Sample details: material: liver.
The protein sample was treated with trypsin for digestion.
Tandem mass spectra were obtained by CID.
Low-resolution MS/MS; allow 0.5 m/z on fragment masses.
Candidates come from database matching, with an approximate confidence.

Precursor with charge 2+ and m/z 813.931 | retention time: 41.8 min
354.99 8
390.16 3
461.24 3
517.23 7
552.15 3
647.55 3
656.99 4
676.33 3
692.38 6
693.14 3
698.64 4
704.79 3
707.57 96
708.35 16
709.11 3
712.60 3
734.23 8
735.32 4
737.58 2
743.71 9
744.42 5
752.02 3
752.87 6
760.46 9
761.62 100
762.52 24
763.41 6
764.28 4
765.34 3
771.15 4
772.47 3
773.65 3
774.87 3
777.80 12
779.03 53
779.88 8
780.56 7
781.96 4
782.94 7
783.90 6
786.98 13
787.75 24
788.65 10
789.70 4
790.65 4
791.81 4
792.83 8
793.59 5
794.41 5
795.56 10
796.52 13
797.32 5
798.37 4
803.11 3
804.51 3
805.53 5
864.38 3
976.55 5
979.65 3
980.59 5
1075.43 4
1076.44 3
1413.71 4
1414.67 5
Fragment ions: y3 = 390.16; y4 = 461.24; y6 = 676.33; y9 = 976.55; y10 = 1075.43; y14 = 1413.71; y14^2+ = 707.57; b9 = 864.38; y10 iso1 = 1076.44; y14 iso1 = 1414.67
Leading candidate: (cam)-GVPGAIVNVSSQASQR (low, 60%)
Precursor neutral mass: 1625.847 Da